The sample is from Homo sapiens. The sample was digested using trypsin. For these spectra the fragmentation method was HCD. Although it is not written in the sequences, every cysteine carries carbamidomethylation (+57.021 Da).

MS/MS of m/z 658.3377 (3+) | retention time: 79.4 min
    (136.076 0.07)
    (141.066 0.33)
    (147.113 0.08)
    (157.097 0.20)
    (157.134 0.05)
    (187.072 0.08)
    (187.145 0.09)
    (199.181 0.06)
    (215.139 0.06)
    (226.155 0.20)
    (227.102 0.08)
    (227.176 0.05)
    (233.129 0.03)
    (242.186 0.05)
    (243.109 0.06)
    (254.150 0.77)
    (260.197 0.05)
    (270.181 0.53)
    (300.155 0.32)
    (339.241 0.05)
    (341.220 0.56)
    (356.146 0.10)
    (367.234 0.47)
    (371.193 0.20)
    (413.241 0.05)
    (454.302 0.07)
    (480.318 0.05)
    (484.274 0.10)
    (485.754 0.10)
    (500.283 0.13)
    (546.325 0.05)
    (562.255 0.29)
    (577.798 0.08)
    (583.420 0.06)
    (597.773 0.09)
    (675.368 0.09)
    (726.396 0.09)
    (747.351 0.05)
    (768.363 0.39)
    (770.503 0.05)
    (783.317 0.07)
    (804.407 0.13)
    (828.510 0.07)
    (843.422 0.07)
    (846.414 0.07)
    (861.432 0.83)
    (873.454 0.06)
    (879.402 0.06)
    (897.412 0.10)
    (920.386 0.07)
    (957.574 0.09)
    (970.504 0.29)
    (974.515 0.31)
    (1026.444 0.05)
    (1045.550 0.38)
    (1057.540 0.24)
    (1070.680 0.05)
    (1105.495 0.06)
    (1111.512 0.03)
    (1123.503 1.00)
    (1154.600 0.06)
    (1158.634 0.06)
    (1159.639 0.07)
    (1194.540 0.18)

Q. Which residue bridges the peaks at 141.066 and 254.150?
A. Taking the difference yields 113.084, in agreement with leucine or isoleucine (L/I), residue mass 113.084.

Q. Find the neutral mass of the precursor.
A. Mass (neutral) 1971.991 Da, computed as (m/z − 1.00728) × 3.

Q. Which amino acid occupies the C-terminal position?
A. K, that is, lysine.

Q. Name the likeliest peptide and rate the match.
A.
1. [Carbamyl]-PLLIGELAPEEPSQDHGK [99%]

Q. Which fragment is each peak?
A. y1+ (147.113); y7+ (768.363); y8+ (897.412); y9+ (1026.444); y10+ (1123.503); y10++ (562.255); y11+ (1194.540); y11++ (597.773); y14++ (747.351); b1+ (141.066); b2+ (254.150); b3+ (367.234); b4+ (480.318); y8-H2O+ (879.402); y10-H2O+ (1105.495); a2+ (226.155); a3+ (339.241); IGE internal (300.155); PEE internal (356.146); GELA internal (371.193); LIGE internal (413.241)